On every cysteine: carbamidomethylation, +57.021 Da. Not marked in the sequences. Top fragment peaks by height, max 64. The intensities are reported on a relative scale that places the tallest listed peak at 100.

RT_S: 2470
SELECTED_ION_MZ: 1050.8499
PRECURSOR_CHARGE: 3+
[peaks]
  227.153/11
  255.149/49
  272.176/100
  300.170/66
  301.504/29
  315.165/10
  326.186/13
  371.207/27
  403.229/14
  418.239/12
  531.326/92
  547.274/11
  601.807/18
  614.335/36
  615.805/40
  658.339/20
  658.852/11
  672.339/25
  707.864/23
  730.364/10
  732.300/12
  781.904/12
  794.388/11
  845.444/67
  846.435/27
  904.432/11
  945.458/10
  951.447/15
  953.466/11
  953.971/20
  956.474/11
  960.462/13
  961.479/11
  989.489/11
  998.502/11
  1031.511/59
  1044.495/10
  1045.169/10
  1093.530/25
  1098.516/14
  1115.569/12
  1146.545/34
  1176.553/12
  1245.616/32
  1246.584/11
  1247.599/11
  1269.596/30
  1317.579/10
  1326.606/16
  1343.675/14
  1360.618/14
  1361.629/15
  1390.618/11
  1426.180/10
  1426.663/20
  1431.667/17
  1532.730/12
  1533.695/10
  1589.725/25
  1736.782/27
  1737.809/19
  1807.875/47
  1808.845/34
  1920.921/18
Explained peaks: nothing assigned
Best match: no reliable match
Observed mass: 3149.528 Da

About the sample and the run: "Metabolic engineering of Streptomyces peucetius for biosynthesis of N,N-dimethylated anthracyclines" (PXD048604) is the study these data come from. Organism: Streptomyces peucetius subsp. caesius. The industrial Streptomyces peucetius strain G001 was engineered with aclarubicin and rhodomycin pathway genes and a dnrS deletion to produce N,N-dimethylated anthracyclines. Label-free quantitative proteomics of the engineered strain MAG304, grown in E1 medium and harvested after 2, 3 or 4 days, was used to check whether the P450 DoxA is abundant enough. The peptides result from digestion with trypsin. Acquisition: HCD on Q Exactive HF.